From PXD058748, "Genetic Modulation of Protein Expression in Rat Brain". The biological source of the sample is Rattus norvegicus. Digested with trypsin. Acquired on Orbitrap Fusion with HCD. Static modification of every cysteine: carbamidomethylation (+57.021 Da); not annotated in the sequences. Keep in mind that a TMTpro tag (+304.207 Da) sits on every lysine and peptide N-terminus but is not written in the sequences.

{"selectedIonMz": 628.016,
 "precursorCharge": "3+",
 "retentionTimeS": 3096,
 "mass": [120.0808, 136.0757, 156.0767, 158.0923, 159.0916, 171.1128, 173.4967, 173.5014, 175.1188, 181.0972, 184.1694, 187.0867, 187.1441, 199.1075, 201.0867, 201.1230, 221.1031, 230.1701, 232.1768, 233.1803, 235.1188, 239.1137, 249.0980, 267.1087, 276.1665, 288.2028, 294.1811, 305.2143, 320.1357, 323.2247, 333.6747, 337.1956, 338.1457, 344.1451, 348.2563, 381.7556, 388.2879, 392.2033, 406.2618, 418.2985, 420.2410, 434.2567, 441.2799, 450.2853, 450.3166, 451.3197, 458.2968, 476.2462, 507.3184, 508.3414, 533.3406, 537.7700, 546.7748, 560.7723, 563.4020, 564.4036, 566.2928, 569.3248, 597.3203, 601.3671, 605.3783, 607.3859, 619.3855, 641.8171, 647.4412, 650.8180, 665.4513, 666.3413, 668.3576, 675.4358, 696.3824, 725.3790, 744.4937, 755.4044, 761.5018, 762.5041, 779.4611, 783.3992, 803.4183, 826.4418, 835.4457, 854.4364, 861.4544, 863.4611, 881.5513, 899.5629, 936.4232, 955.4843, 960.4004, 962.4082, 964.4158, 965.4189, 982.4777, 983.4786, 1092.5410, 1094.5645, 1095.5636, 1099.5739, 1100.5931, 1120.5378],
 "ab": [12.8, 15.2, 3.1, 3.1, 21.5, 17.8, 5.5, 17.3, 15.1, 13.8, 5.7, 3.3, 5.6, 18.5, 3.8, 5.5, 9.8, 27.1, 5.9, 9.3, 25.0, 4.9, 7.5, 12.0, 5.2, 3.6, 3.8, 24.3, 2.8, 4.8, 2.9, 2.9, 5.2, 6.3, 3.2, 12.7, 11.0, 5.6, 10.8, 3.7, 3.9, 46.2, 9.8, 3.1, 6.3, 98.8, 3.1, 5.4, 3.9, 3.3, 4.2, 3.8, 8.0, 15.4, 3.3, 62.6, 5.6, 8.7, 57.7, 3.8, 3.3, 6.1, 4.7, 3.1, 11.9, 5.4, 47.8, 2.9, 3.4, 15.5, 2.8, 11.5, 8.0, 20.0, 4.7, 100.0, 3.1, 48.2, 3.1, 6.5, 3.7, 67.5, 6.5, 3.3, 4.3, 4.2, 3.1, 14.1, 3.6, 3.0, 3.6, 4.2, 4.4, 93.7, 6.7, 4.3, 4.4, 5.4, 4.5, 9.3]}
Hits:
  DMPPLM(ox)DPTLK	uncertain, 60%
  DM(ox)PPLMDPTLK	outside chance, 35%
The peaks do not settle the modification site.
Protein's organism: Rattus norvegicus
Measured neutral mass: 1881.026 Da
Matched peaks (first sequence): 451.3197 -> y1+, 564.4036 -> y2+, 665.4513 -> y3+, 762.5041 -> y4+, 381.7556 -> y4++, 569.3248 -> y7++, 420.2410 -> b1+, 1120.5378 -> b7+, 647.4412 -> y3-H2O+, 744.4937 -> y4-H2O+, 1092.5410 -> a7+, 305.2143 -> whole tag